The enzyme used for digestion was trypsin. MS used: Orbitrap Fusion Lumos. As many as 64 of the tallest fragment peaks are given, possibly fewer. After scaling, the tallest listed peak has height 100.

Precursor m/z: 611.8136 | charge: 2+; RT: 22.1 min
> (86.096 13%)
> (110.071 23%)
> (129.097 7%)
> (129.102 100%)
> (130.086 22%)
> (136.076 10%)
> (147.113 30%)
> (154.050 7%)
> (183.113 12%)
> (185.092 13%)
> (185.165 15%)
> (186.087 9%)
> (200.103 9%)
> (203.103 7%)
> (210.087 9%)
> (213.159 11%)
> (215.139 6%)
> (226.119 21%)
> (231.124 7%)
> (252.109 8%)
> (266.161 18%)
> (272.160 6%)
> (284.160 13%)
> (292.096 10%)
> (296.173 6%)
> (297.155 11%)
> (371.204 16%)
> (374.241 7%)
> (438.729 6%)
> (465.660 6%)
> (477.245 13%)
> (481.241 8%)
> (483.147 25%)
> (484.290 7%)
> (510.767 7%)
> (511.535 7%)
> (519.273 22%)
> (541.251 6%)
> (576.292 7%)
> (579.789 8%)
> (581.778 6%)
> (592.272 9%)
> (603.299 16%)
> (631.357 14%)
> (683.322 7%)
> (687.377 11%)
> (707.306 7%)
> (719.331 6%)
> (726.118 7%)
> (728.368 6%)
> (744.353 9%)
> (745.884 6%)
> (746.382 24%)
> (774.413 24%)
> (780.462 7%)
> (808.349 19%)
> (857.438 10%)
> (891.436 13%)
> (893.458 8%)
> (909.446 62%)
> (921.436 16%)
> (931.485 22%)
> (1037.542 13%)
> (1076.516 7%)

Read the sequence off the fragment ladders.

The precursor m/z of 611.8136 at charge 2+ translates to a neutral mass of 1221.613 Da.

y ions in order from the C-terminus, measured from water plus a proton (19.018):
y1 147.113: +128.095 = K
y3 371.204: +224.091 = possibly H + S
y4 484.290: +113.086 = L/I
y5 631.357: +147.067 = F
y6 746.382: +115.025 = D
y7 909.446: +163.064 = Y
y8 1037.542: +128.096 = K
End of the y ladder to MH+: 185.08 = possibly A + N, or G + Q

Start at 1.007 (a proton) and follow the b series from the N-terminus:
b2 186.087: +185.080 = possibly A + N, or G + Q
b4 477.245: +291.158 = possibly K + Y
b5 592.272: +115.027 = D
b? 1076.516: +484.244 = an unread stretch
From the end of the b ladder to the whole peptide (MH+, less water): 128.09 = K

These steps get as far as <185.080>KYDFL<224.091>K, leaving the gaps open. Each L may be isoleucine.

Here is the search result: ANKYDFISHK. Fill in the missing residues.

The gap of 185.080 is AN, calculated 185.080.
The gap of 224.091 is SH, calculated 224.091.
Its calculated mass is 1221.614 Da, and the precursor gives 1221.613.

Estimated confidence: 0.99
Peak labels: y1 +K = 147.113; y3 +SH = 371.204; y4 +I = 484.290; y5 +F = 631.357; y6 +D = 746.382; y7 +Y = 909.446; y8 +K = 1037.542; y8^2 = 519.273; y9^2 +N = 576.292; b2 +AN = 186.087; b4 +KY = 477.245; b5 +D = 592.272; b9 = 1076.516; y1-H2O = 129.102; y1-NH3 = 130.086; y2-H2O = 266.161; y6-H2O = 728.368; y7-H2O = 891.436; b3-H2O = 296.173; b3-NH3 = 297.155; prec-NH3^2 = 603.299; L/I immonium = 86.096; H immonium = 110.071; Y immonium = 136.076